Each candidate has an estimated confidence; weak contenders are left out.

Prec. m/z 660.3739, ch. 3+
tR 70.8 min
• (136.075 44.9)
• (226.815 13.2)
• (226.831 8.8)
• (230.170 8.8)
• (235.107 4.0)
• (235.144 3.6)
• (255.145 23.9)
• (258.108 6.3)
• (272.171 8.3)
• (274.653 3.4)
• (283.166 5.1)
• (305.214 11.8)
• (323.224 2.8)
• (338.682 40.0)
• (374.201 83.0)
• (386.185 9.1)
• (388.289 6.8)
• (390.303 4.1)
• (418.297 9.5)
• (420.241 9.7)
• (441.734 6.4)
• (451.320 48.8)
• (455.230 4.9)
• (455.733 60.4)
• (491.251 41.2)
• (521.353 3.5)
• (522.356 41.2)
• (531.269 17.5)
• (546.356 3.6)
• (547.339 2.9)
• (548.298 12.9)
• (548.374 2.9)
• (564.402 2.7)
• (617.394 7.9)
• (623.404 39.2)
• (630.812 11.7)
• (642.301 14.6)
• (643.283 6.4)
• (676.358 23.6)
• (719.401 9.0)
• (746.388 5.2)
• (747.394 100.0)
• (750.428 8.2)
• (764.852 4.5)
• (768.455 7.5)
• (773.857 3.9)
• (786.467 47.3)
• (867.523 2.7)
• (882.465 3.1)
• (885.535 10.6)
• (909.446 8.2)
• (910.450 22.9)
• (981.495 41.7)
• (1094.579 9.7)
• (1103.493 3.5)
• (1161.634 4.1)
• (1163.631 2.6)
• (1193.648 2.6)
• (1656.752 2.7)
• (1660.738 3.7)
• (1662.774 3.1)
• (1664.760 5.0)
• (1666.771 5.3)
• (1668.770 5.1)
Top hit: [+304.2071]-N[+0.9840]GAQAYALVYTAK[+304.2071]
Conf.: high
Formula: C78[13C]14H145N17[15N]4O26
Theoretical neutral mass: 1978.1021 Da
Precursor mass error: -1.1 ppm
Explained intensity: 52%
Backbone bonds with an ion: 11 of 12
Protein's organism: Bdellovibrio bacteriovorus
Observed mass: 1978.100 Da
Marked peaks: 451.320: y1, 522.356: y2, 623.404: y3, 786.467: y4, 885.535: y5, 420.241: b1, 548.298: b3, 676.358: b4, 747.394: b5, 910.450: b6, 981.495: b7, 1094.579: b8, 1193.648: b9, 768.455: y4-H2O, 867.523: y5-H2O, 531.269: b3-NH3, 719.401: a5, 882.465: a6, 235.107: int. AY, 136.075: imm(Y), 305.214: cleaved tag

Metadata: Proteins were digested with trypsin. The measurements were made on Orbitrap Fusion Lumos.